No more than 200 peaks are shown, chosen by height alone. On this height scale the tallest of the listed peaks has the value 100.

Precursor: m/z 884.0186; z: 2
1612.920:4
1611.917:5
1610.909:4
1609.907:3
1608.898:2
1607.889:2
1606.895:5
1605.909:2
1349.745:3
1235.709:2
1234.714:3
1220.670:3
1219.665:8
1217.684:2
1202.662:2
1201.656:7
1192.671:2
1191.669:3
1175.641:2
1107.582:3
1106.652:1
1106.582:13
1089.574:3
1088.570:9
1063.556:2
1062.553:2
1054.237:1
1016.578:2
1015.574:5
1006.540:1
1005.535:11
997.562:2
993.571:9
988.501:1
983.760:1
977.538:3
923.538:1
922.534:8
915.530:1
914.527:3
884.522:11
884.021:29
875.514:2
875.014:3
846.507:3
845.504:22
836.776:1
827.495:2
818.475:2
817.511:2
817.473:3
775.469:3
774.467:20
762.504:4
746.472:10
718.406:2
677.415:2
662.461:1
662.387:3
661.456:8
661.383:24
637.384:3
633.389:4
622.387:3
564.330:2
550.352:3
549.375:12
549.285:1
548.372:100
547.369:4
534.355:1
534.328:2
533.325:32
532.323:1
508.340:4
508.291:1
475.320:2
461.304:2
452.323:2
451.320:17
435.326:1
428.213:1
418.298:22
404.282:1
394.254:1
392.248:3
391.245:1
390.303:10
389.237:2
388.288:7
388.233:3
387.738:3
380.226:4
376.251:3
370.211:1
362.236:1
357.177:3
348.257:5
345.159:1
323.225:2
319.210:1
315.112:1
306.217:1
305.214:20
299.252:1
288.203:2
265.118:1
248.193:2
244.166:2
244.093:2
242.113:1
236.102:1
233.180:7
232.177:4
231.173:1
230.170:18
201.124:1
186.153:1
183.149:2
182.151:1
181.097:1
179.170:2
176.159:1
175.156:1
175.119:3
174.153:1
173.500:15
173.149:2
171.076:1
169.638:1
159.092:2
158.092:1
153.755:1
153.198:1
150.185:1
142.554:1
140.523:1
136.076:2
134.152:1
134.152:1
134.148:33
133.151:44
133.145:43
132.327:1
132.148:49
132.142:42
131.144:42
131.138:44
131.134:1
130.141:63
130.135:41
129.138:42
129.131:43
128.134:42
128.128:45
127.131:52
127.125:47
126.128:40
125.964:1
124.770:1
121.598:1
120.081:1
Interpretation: [TMTpro]-LDQLAC[Carbamidomethyl]TLPK[TMTpro]
Assignment confidence: 0.99
Modifications: a TMTpro tag on the N-terminus, carbamidomethylation on C6 and a TMTpro tag on K10; Chemical formula: C66[13C]14H137N15[15N]4O22S; Precursor error: -1.7 ppm; Cleavages seen: 9 of 9; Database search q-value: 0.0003; Source protein: RCG29987 (Lrtm2, A6IL81); Location: 223-232; Observed mass: 1766.023 Da; Order not shown by the fragments: none
Peaks accounted for:
ion	m/z
reporter ion	126.128
reporter ion	127.125
reporter ion	127.131
reporter ion	128.128
reporter ion	128.134
reporter ion	129.131
reporter ion	129.138
reporter ion	130.135
reporter ion	130.141
reporter ion	131.134
reporter ion	131.138
reporter ion	131.144
reporter ion	132.142
reporter ion	132.148
reporter ion	133.145
reporter ion	133.151
reporter ion	134.148
reporter ion	134.152
reporter ion	134.152
internal DQ	244.093
intact tag	305.214
intact tag+i	306.217
internal LAC[Carbamidomethyl]	345.159
internal DQL	357.177
a(1)	390.303
b(1)	418.298
internal DQLA	428.213
y(1)	451.320
y(1)+i	452.323
b(2)	533.325
b(2)+i	534.328
y(2)	548.372
y(2)+i	549.375
a(3)	633.389
b(3)	661.383
y(3)	661.456
b(3)+i	662.387
y(3)+i	662.461
a(4)	746.472
y(4)	762.504
b(4)	774.467
b(4)+i	775.469
a(5)	817.511
b(5)-H2O	827.495
b(5)	845.504
b(5)+i	846.507
precursor-H2O^2	875.014
precursor-H2O^2+i	875.514
precursor^2	884.021
precursor^2+i	884.522
y(5)	922.534
y(5)+i	923.538
a(6)	977.538
b(6)-NH3	988.501
y(6)	993.571
b(6)	1005.535
b(6)+i	1006.540
b(7)-H2O	1088.570
b(7)-H2O+i	1089.574
b(7)	1106.582
y(7)	1106.652
b(7)+i	1107.582
a(8)	1191.669
a(8)+i	1192.671
b(8)-H2O	1201.656
b(8)-H2O+i	1202.662
y(8)-NH3	1217.684
b(8)	1219.665
b(8)+i	1220.670
y(8)	1234.714
y(8)+i	1235.709
y(9)	1349.745

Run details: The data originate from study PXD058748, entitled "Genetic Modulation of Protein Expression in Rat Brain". The sample derives from Rattus norvegicus. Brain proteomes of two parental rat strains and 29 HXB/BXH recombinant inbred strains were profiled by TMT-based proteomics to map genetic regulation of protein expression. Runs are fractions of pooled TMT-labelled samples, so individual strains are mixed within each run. Sample details: material: whole brain. Digest: trypsin. Mass spectrometer Orbitrap Fusion, fragmentation HCD.